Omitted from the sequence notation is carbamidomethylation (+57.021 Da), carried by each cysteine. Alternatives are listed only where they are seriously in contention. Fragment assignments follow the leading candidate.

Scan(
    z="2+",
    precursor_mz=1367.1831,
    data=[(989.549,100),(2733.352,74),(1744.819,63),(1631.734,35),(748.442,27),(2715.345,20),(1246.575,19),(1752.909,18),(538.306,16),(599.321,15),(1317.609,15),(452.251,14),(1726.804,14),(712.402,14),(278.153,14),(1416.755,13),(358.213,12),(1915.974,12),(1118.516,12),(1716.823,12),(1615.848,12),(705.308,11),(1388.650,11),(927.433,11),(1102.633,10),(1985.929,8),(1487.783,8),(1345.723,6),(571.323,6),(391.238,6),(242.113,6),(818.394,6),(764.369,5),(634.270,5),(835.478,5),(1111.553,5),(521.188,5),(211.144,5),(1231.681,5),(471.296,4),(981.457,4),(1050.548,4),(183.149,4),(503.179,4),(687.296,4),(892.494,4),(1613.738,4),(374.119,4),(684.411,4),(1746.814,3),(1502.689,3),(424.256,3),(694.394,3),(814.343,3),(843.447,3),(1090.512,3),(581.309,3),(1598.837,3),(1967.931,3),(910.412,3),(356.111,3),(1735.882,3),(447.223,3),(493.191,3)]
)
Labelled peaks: 278.153 y2+, 391.238 y3+, 538.306 y4+, 748.442 y6+, 835.478 y7+, 892.494 y8+, 989.549 y9+, 1102.633 y10+, 1231.681 y11+, 1345.723 y12+, 1416.755 y13+, 1487.783 y14+, 1615.848 y15+, 1752.909 y16+, 1915.974 y17+, 1050.548 y19++, 374.119 b3+, 521.188 b4+, 634.270 b5+, 705.308 b6+, 818.394 b7+, 981.457 b8+, 1118.516 b9+, 1246.575 b10+, 1317.609 b11+, 1388.650 b12+, 1502.689 b13+, 1631.734 b14+, 1744.819 b15+, 1985.929 b18+, 1598.837 y15-NH3+, 1735.882 y16-NH3+, 356.111 b3-H2O+, 503.179 b4-H2O+, 687.296 b6-H2O+, 1726.804 b15-H2O+, 493.191 a4+, 1716.823 a15+, 2733.352 precursor+, 183.149 internal IP-CO, 211.144 internal IP, 242.113 internal PGS, 358.213 internal PIF, 447.223 internal DFIA, 452.251 internal PGSPI, 471.296 internal PIFI, 599.321 internal PGSPIF
Proposed peptides:
- EEDFIALYHQAANEIPGSPIFIMK (prob. 0.99)
Precursor error: -0.1 ppm
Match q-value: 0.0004
Protein: Acetyl-CoA carboxylase (ACC1, Q00955)
Location: 268-291
Neutral mass: 2732.352 Da
Order not fixed by the main ion series: E1-D3, P19-I20, M23-K24

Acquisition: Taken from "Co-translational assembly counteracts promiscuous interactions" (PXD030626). The specimen is from Saccharomyces cerevisiae. The sample: material: affinity pull-down eluate. Protease used: trypsin. Instrument of acquisition: Orbitrap Fusion Lumos. Processing: isotope clusters collapsed and converted to charge 1; other peaks left as measured.